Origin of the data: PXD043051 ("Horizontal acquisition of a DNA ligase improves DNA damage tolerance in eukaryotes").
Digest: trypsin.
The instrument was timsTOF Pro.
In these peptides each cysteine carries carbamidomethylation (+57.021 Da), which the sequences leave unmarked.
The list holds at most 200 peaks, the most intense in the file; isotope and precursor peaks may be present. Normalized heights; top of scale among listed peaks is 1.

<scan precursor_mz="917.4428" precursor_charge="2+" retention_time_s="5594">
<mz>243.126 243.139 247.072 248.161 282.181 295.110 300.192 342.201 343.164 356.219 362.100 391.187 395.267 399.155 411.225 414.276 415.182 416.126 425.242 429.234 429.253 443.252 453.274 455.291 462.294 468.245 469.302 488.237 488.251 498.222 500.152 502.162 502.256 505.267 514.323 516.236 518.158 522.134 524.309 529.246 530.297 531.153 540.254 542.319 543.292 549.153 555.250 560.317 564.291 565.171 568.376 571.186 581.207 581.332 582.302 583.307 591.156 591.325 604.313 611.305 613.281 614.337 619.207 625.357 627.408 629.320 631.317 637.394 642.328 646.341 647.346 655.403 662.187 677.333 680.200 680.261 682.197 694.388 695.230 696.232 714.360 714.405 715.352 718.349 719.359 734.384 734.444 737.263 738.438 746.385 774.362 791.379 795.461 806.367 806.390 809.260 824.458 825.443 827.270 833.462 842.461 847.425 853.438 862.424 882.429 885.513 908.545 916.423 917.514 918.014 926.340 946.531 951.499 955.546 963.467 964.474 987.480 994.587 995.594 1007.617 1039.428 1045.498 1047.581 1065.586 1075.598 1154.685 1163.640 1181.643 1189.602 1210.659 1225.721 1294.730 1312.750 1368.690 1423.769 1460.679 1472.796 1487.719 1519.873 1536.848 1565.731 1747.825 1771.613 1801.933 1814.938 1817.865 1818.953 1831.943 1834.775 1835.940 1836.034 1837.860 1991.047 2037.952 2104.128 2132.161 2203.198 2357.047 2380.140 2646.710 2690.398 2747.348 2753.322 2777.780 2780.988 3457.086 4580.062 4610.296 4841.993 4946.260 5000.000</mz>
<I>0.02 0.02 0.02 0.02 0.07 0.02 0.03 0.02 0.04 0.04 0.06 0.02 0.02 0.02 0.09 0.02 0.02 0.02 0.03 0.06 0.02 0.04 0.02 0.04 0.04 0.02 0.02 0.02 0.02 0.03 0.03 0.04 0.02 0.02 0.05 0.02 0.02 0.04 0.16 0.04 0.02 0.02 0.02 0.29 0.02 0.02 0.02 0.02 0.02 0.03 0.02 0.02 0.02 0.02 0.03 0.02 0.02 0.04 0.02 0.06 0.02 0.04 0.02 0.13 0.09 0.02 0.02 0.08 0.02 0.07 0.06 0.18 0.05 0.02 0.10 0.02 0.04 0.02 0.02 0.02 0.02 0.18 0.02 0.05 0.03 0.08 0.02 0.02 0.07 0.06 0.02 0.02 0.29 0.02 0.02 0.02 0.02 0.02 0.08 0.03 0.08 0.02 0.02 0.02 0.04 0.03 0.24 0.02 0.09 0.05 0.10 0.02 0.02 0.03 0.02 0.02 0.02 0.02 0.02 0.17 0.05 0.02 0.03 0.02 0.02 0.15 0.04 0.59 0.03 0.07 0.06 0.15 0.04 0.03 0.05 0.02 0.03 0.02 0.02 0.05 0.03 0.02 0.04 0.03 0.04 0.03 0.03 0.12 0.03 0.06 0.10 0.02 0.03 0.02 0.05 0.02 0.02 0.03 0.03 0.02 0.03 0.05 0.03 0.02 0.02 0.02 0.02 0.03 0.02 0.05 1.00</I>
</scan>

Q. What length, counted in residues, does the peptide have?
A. 16 amino acid residues.

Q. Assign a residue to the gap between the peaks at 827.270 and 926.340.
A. The separation is 99.070, consistent with valine (V) at residue mass 99.068.

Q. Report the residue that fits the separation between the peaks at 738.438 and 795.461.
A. Spacing 57.023 -> glycine (G), residue mass 57.021.

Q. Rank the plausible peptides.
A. DMDCSAFVIGIYTLTK, probability 99%

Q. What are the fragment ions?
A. 247.072 b(2) | 248.161 y(2) | 362.100 b(3) | 462.294 y(4) | 522.134 b(4) | 591.156 b(5)-H2O | 625.357 y(5) | 662.187 b(6)-H2O | 680.200 b(6) | 738.438 y(6) | 795.461 y(7) | 809.260 b(7)-H2O | 827.270 b(7) | 908.545 y(8) | 926.340 b(8) | 1007.617 y(9) | 1039.428 b(9) | 1154.685 y(10) | 1225.721 y(11) | 1294.730 y(12)-H2O | 1312.750 y(12) | 1472.796 y(13)

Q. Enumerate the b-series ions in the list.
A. b2, b3, b4, b6, b7, b8 and b9.